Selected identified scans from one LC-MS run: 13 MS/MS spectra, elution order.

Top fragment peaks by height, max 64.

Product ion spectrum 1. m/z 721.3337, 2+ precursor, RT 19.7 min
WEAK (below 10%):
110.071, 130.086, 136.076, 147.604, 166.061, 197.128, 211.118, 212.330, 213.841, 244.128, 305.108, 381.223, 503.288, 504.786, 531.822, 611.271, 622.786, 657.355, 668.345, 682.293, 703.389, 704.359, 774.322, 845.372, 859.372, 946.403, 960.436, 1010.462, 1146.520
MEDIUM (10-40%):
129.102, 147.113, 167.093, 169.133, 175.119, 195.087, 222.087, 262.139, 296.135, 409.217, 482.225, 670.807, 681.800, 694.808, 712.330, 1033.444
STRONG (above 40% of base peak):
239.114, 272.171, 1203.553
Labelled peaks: y1 = 147.113 | y2 = 262.139 | y4 = 482.225 | y5 = 611.271 | y6 = 774.322 | y7 = 845.372 | y8 = 946.403 | y9 = 1033.444 | y10 = 1146.520 | y11 = 1203.553 | y12++ = 670.807 | b2 = 239.114 | b3 = 296.135 | b4 = 409.217 | b7 = 668.345 | b9 = 960.436 | y1-H2O = 129.102 | y1-NH3 = 130.086 | y2-H2O = 244.128 | a2 = 211.118 | a4 = 381.223 | precursor-H2O++ = 712.330 | internal-HG-CO = 167.093 | internal-HG = 195.087 | immonium H = 110.071 | immonium Y = 136.076
Best candidate: THGISTAYEGYDK - 0.99
Chemical formula: C63H92N16O23
Calculated mass: 1440.6521 Da
Matched intensity: 71%
Protein: Trans-1,2-dihydrobenzene-1,2-diol dehydrogenase (PSYICH_LOCUS4886, A0A9P0CIA7)
Protein positions: 48-60

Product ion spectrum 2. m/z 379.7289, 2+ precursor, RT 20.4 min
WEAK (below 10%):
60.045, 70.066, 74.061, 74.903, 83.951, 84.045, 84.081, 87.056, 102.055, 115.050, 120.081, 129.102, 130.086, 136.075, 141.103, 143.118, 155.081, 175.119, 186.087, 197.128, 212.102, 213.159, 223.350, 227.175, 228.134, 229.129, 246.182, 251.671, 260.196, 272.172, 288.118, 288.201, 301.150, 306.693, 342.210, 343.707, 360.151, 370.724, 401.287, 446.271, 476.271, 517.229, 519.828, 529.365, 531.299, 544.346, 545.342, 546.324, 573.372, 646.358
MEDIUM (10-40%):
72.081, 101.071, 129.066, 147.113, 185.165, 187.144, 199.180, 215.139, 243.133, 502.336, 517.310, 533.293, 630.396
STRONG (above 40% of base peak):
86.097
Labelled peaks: y1 = 175.119 | y2 = 288.201 | y3 = 401.287 | y4 = 502.336 | y4++ = 251.671 | y5 = 573.372 | y6 = 630.396 | b2 = 129.066 | b3 = 186.087 | y6-H2O++ = 306.693 | y7-H2O++ = 342.210 | a2 = 101.071 | precursor-H2O++ = 370.724 | internal-TL-CO = 187.144 | internal-TL-H2O = 197.128 | internal-LL-CO = 199.180 | internal-TL = 215.139 | internal-LL = 227.175 | internal-AGAT = 301.150 | immonium T = 74.061 | immonium L/I = 86.097
Best candidate: GAGATLLR - 0.99
Chemical formula: C32H59N11O10
Calculated mass: 757.4446 Da
Matched intensity: 59%
Protein: Congested-like trachea protein (PSYICH_LOCUS4585, A0A9P0GB69)
Protein positions: 168-175

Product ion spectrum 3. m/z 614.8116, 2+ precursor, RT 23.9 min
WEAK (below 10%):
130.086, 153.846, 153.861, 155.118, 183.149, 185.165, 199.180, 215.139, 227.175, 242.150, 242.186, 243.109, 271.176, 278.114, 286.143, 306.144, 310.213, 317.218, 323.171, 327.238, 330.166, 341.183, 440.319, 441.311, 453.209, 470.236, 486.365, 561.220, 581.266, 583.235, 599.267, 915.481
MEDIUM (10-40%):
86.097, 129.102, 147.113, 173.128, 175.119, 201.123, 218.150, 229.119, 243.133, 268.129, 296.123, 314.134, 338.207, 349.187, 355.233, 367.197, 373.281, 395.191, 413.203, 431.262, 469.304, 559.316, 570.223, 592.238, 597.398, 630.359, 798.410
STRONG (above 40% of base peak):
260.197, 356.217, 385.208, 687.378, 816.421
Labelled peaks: y1 = 147.113 | y2 = 218.150 | y3 = 317.218 | y4 = 431.262 | y5 = 559.316 | y6 = 630.359 | y7 = 687.378 | y8 = 816.421 | y9 = 915.481 | b3 = 314.134 | b4 = 413.203 | b6 = 599.267 | y1-H2O = 129.102 | y1-NH3 = 130.086 | y2-NH3 = 201.123 | y8-H2O = 798.410 | b3-H2O = 296.123 | b4-H2O = 395.191 | a3 = 286.143 | a4 = 385.208 | internal-VE = 229.119 | internal-QN = 243.109 | internal-TVE = 330.166
Best candidate: (-17.03)-QTTVEGAQNVAK - 0.99
Chemical formula: C51H85N15O20
Calculated mass: 1227.6095 Da
Matched intensity: 51%
Protein: Uncharacterized protein (PSYICH_LOCUS7382, A0A9P0GE83)

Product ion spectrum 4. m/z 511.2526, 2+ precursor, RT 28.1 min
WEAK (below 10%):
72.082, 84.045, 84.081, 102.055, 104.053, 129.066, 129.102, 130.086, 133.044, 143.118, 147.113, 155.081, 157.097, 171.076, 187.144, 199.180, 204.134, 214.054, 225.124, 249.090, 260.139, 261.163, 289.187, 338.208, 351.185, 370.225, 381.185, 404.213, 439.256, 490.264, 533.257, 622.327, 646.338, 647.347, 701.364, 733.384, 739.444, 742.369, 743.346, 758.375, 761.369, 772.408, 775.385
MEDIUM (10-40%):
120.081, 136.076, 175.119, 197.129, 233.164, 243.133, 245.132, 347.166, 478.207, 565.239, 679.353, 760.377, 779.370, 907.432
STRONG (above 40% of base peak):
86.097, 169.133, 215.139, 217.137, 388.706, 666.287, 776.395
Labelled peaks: y1 = 175.119 | y3 = 347.166 | y4 = 478.207 | y5 = 565.239 | y6 = 666.287 | y7 = 779.370 | b2 = 243.133 | y7-H2O++ = 381.185 | b2-H2O = 225.124 | b3-H2O = 338.208 | b4-H2O = 439.256 | a1 = 102.055 | a2 = 215.139 | immonium E-H2O = 84.045 | immonium L/I = 86.097 | immonium M = 104.053
Best candidate: ELLTSMGDR - 0.99
Chemical formula: C41H72N12O16S
Calculated mass: 1020.4910 Da
Matched intensity: 38%
Protein: EF-hand domain-containing protein (PSYICH_LOCUS3255, A0A9P0CJL1)
Protein positions: 127-135
Probable second peptide in the scan: LMELEDAAK [z=2] - y1 = 147.113 | b2 = 245.132 | y3 = 289.187 | y4 = 404.213 | y5 = 533.257 | y6 = 646.338 | y7 = 775.385

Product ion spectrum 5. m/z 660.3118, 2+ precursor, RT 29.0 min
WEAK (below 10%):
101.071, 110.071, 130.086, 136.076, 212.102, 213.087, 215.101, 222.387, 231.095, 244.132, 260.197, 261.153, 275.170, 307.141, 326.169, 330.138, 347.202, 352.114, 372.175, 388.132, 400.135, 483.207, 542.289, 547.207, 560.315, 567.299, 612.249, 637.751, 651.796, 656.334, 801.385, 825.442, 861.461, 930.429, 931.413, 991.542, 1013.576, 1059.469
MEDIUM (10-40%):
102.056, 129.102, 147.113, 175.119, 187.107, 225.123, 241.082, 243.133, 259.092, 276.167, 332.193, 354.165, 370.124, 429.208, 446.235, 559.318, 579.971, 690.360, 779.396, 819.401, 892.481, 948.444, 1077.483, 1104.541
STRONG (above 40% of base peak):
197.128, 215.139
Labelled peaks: y1 = 147.113 | y2 = 275.170 | y3 = 332.193 | y4 = 446.235 | y5 = 559.318 | y6 = 690.360 | y7 = 819.401 | y8 = 948.444 | y9 = 1077.483 | b2 = 243.133 | b3 = 372.175 | y1-H2O = 129.102 | y1-NH3 = 130.086 | y4-NH3 = 429.208 | y5-NH3 = 542.289 | y7-H2O = 801.385 | y8-H2O = 930.429 | y8-NH3 = 931.413 | y9-H2O = 1059.469 | b2-H2O = 225.123 | b3-H2O = 354.165 | b4-H2O = 483.207 | b5-H2O = 612.249 | a1 = 102.056 | a2 = 215.139 | precursor-NH3++ = 651.796 | internal-EE-CO = 231.095 | internal-EE-H2O = 241.082 | internal-EE = 259.092 | internal-EEE-H2O = 370.124 | internal-EEE = 388.132 | immonium Q = 101.071
Best candidate: ELEEEMLNGQK - 0.99
Chemical formula: C54H90N14O22S
Calculated mass: 1318.6075 Da
Matched intensity: 70%
Protein: Glycerol-3-phosphate dehydrogenase [NAD(+)] (PSYICH_LOCUS12069, A0A9P0GG49)
Protein positions: 356-366

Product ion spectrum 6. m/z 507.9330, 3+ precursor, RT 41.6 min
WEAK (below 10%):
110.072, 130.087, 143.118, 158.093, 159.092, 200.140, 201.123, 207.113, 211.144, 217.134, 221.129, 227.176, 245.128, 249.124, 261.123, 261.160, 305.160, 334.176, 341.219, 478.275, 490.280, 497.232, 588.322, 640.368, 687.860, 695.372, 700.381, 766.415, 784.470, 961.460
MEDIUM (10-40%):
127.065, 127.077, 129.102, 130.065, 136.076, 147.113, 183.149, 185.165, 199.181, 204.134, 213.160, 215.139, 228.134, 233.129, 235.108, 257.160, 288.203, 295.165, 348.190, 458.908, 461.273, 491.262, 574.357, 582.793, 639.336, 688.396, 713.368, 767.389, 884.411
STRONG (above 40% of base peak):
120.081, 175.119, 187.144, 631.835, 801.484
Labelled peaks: y1 = 147.113 | y2 = 204.134 | y6 = 695.372 | y6++ = 348.190 | y7 = 766.415 | y11++ = 582.793 | y12++ = 639.336 | y13++ = 687.860 | y13+++ = 458.908 | b2 = 245.128 | y1-H2O = 129.102 | y1-NH3 = 130.087 | a2 = 217.134 | immonium H = 110.072 | immonium F = 120.081 | immonium Y = 136.076
Best candidate: FPLGFGHATNYIGK - 0.99
Chemical formula: C73H104N18O18
Calculated mass: 1520.7776 Da
Matched intensity: 21%
Protein: Ubiquinone biosynthesis monooxygenase COQ6, mitochondrial (coq6, A0A9P0D5J3)
Protein positions: 341-354
Probable second peptide in the scan: TIINILNSK [z=2] - b2 = 215.139 | y4 = 461.273 | y5 = 574.357 | y6 = 688.396 | y7 = 801.484

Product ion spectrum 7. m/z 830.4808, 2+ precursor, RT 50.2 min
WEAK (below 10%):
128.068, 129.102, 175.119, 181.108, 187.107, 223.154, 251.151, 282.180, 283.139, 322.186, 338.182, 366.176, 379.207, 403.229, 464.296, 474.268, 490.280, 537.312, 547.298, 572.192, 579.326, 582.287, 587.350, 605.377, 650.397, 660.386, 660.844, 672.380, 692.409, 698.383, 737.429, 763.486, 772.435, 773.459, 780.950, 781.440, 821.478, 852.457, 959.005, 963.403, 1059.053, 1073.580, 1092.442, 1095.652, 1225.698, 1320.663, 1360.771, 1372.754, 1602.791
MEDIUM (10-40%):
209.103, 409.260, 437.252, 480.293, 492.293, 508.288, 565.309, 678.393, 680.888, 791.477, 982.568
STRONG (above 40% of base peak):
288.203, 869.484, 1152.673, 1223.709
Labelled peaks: y1 = 175.119 | y2 = 288.203 | y3 = 403.229 | y4 = 474.268 | y5 = 587.350 | y7 = 772.435 | y8 = 869.484 | y9 = 982.568 | y10 = 1095.652 | y11 = 1152.673 | y12 = 1223.709 | y13 = 1360.771 | y13++ = 680.888 | y14++ = 737.429 | y15++ = 780.950 | b2 = 187.107 | b4 = 437.252 | b5 = 508.288 | b6 = 565.309 | b7 = 678.393 | b8 = 791.477 | b11++ = 537.312 | b14 = 1372.754 | y6-NH3 = 698.383 | y8-NH3 = 852.457 | y13-NH3++ = 672.380 | b3-H2O = 282.180 | b5-H2O = 490.280 | b6-H2O = 547.298 | b7-H2O = 660.386 | b8-H2O = 773.459 | a5 = 480.293 | a7 = 650.397 | a8 = 763.486 | precursor-H2O++ = 821.478 | internal-HA-CO = 181.108 | internal-HA = 209.103 | internal-LH-CO = 223.154 | internal-LH = 251.151 | internal-PGQ = 283.139 | internal-LHA = 322.186 | internal-SLH = 338.182 | internal-LHAG = 379.207 | internal-PGQIAD = 582.287
Best candidate: VSLHAGLIPGQIADLR - 0.99
Chemical formula: C74H126N22O21
Calculated mass: 1658.9468 Da
Matched intensity: 88%
Protein: Apolipophorin (PSYICH_LOCUS3168, A0A9P0CET2)
Protein positions: 2386-2401

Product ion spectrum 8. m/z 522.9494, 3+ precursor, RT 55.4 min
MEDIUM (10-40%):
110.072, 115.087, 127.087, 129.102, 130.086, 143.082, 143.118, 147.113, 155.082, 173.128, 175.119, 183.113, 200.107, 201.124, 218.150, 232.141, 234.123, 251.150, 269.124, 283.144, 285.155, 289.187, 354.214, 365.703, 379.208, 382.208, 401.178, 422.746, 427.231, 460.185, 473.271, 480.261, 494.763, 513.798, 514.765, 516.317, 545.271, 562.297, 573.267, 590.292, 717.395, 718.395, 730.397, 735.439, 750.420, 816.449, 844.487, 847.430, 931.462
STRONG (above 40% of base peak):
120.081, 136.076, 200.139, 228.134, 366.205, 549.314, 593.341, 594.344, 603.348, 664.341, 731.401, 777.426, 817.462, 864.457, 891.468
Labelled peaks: y1 = 147.113 | y2 = 218.150 | y3 = 289.187 | y5 = 516.317 | y6 = 603.348 | y7 = 750.420 | y8 = 864.457 | b2 = 143.082 | b3 = 200.107 | b5 = 427.231 | b6 = 590.292 | y1-H2O = 129.102 | y1-NH3 = 130.086 | y2-H2O = 200.139 | y2-NH3 = 201.124 | y8-NH3 = 847.430 | y10-NH3++ = 562.297 | b6-NH3 = 573.267 | a2 = 115.087 | internal-GLN = 285.155 | immonium F = 120.081 | immonium Y = 136.076
Best candidate: AAGLNYINFSNIAAK - 0.99
Chemical formula: C71H111N19O21
Calculated mass: 1565.8202 Da
Matched intensity: 36%
Protein: Protein stunted-like (PSYICH_LOCUS6275, A0A9P0CRP8)
Protein positions: 6-20

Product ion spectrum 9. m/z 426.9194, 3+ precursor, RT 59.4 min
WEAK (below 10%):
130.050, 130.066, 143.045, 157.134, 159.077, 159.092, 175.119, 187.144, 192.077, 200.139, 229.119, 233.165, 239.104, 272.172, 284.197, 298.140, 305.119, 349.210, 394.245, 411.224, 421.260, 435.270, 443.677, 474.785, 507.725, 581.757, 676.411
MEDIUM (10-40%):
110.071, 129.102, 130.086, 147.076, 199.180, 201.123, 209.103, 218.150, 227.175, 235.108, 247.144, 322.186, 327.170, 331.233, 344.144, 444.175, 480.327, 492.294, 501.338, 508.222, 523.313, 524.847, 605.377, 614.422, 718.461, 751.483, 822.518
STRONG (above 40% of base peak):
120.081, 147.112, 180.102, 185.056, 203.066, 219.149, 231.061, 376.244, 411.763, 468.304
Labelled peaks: y1 = 147.112 | y2 = 218.150 | y3 = 331.233 | y5 = 501.338 | y6 = 614.422 | y7 = 751.483 | y7++ = 376.244 | y8 = 822.518 | y8++ = 411.763 | y9++ = 468.304 | y10++ = 524.847 | b2 = 231.061 | b3 = 344.144 | y1-H2O = 129.102 | y1-NH3 = 130.086 | y2-H2O = 200.139 | y2-NH3 = 201.123 | a2 = 203.066 | internal-LI-CO = 199.180 | internal-AH = 209.103 | internal-LI = 227.175 | internal-DL = 229.119 | internal-LGI = 284.197 | internal-IAH = 322.186 | internal-LIAH = 435.270 | immonium H = 110.071
Best candidate: DDLIAHLGIIAK - 0.99
Chemical formula: C58H99N15O17
Calculated mass: 1277.7343 Da
Matched intensity: 56%
Protein: Heat shock protein 75 kDa, mitochondrial (PSYICH_LOCUS14607, A0A9P0D3U9)
Protein positions: 156-167

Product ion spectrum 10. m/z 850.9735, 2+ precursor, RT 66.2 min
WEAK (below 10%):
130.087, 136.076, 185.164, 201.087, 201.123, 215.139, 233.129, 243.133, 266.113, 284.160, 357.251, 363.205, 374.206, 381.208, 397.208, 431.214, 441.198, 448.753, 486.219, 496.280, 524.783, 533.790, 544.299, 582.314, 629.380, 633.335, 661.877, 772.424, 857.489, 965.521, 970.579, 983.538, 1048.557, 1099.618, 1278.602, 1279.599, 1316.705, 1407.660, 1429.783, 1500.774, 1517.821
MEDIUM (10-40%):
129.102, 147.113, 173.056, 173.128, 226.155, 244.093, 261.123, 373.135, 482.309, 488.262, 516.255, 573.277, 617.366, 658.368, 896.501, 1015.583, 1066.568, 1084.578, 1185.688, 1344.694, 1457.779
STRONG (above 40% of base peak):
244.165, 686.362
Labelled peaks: y1 = 147.113 | y2 = 244.165 | y3 = 357.251 | y5 = 617.366 | y9 = 1015.583 | y11 = 1185.688 | y12++ = 661.877 | b3 = 266.113 | b5 = 516.255 | b6 = 573.277 | b7 = 686.362 | b9 = 896.501 | b9++ = 448.753 | b10 = 983.538 | b11 = 1084.578 | b13 = 1344.694 | b14 = 1457.779 | y1-H2O = 129.102 | y1-NH3 = 130.087 | y2-H2O = 226.155 | b10-H2O = 965.521 | b11-H2O = 1066.568 | b11-H2O++ = 533.790 | b12-H2O++ = 582.314 | a5 = 488.262 | a7 = 658.368 | a13 = 1316.705 | a14 = 1429.783 | internal-IS-CO = 173.128 | internal-IS = 201.123 | internal-PY-CO = 233.129 | internal-PY = 261.123 | internal-PYI = 374.206 | internal-PISTP = 496.280 | immonium Y = 136.076
Best candidate: (-17.03)-QGPLHGLPISTPYIPK - 0.99
Chemical formula: C81H125N19O21
Calculated mass: 1699.9297 Da
Matched intensity: 76%
Protein: Acetyl-CoA carboxylase (PSYICH_LOCUS350, A0A9P0CJ11)
Protein positions: 1632-1647

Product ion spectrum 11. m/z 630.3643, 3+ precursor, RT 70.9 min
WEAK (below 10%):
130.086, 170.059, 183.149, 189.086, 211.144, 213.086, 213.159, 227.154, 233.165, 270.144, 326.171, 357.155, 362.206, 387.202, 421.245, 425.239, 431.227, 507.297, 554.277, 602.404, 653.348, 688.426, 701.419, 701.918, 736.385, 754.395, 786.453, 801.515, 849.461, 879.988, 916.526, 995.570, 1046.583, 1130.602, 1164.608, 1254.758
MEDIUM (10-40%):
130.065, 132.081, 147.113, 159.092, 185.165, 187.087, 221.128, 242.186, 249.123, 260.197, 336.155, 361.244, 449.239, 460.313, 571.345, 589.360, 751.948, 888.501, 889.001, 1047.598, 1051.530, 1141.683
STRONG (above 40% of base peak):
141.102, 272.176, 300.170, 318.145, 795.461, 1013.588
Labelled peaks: y1 = 147.113 | y2 = 260.197 | y3 = 361.244 | y4 = 460.313 | y5 = 589.360 | y6 = 688.426 | y7 = 801.515 | y8 = 916.526 | y9 = 1013.588 | y9++ = 507.297 | y10 = 1141.683 | y10++ = 571.345 | y11 = 1254.758 | y12++ = 701.419 | y13++ = 751.948 | y14++ = 795.461 | y15++ = 888.501 | b2 = 300.170 | b3 = 387.202 | y1-NH3 = 130.086 | y2-H2O = 242.186 | y9-H2O = 995.570 | y14-H2O++ = 786.453 | y15-NH3++ = 879.988 | a2 = 272.176 | internal-LV-CO = 185.165 | internal-ST = 189.086 | internal-PD = 213.086 | internal-LV = 213.159 | internal-TF-CO = 221.128 | internal-TF = 249.123 | internal-STF-H2O = 318.145 | internal-PDL = 326.171 | internal-STF = 336.155 | internal-TFL = 362.206 | internal-PDLV = 425.239 | internal-STFL = 449.239 | internal-PDLVEV = 653.348 | immonium W = 159.092 | y12++ 13C = 701.918 | y15++ 13C = 889.001
Best candidate: LWSTFLKPDLVEVTLK - 0.99
Chemical formula: C91H145N19O24
Calculated mass: 1888.0710 Da
Matched intensity: 71%
Protein: NADP-dependent oxidoreductase domain-containing protein (PSYICH_LOCUS1266, A0A9P0CCY1)
Protein positions: 80-95

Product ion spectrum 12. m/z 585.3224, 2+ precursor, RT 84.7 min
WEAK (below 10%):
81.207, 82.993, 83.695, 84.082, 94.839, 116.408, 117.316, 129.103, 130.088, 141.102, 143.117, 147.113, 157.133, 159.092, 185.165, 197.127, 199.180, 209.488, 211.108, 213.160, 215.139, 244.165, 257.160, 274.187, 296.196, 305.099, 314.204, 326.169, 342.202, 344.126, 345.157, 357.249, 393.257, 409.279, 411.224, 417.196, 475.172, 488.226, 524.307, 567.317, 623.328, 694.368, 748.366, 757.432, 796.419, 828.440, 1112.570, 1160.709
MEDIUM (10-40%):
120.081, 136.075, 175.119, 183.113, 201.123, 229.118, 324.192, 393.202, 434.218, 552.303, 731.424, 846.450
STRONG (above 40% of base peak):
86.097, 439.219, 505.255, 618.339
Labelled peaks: y1 = 175.119 | y2 = 274.187 | y3 = 434.218 | y4 = 505.255 | y5 = 618.339 | y6 = 731.424 | y7 = 846.450 | b2 = 211.108 | b3 = 324.192 | b4 = 439.219 | b5 = 552.303 | y2-NH3 = 257.160 | y3-NH3 = 417.196 | y4-NH3 = 488.226 | y7-H2O = 828.440 | a2 = 183.113 | a3 = 296.196 | a4 = 411.224 | a5 = 524.307 | internal-VL-CO = 185.165 | internal-LD-CO = 201.123 | internal-VL = 213.160 | internal-LD = 229.118 | internal-LDI = 342.202 | internal-LAC(+57.02) = 345.157 | immonium L/I = 86.097
Best candidate: (-17.03)-QVLDILAC(+57.02)VR - 0.99
Chemical formula: C51H88N14O15S
Calculated mass: 1168.6274 Da
Matched intensity: 84%
Protein: Deoxyribonuclease TATDN1 (PSYICH_LOCUS12884, A0A9P0GG41)
Protein positions: 272-281

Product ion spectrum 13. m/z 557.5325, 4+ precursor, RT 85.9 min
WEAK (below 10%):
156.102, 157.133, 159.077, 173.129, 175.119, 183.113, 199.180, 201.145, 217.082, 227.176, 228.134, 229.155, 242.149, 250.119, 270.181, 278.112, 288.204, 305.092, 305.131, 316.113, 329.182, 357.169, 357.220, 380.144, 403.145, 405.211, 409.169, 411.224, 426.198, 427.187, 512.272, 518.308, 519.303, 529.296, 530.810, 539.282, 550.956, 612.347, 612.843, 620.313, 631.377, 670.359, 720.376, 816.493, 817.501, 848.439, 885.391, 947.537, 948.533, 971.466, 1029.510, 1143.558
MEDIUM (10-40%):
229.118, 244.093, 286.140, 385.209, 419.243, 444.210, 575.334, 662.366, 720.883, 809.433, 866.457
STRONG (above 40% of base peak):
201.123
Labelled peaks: y1 = 175.119 | y2 = 288.204 | y3 = 419.243 | y4 = 518.308 | y5 = 575.334 | y6 = 662.366 | y7 = 809.433 | y8 = 866.457 | y9 = 1029.510 | y10 = 1143.558 | b2 = 229.118 | b3 = 286.140 | b4 = 385.209 | b10 = 971.466 | y8-H2O = 848.439 | y11-NH3++ = 620.313 | a2 = 201.123 | internal-SA = 159.077 | internal-LN = 228.134 | internal-NY-CO = 250.119 | internal-IGV = 270.181 | internal-NY = 278.112 | internal-AED = 316.113 | internal-SAED = 403.145
Best candidate: DIGVISAEDALNYGFSGVMLR - 0.99
Chemical formula: C98H155N25O32S
Calculated mass: 2226.0991 Da
Matched intensity: 61%
Protein: Complex I-49kD (PSYICH_LOCUS192, A0A9P0CHT5)
Protein positions: 276-296

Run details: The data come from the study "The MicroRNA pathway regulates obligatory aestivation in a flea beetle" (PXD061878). Sample from Psylliodes chrysocephalus. Experimental condition: material: whole body, adult females (pool of 4). Cleaved with trypsin. Instrument and fragmentation method: Q Exactive, HCD.